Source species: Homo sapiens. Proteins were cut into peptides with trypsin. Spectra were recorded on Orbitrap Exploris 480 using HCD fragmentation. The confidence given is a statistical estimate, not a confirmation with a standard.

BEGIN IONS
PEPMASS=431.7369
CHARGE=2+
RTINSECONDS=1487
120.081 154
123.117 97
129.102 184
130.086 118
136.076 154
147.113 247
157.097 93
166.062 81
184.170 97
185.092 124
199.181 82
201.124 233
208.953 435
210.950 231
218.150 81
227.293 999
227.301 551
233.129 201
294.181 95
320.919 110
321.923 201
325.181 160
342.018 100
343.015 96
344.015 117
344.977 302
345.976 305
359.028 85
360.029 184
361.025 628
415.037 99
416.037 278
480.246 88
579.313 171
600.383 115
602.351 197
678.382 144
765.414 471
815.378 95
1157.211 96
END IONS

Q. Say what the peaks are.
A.
147.113 y1
294.181 y2
480.246 y4
579.313 y5
678.382 y6
765.414 y7
185.092 b2
129.102 y1-H2O
130.086 y1-NH3
157.097 a2
120.081 imm F

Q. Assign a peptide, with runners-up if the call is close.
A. PSVVGEFK [0.99]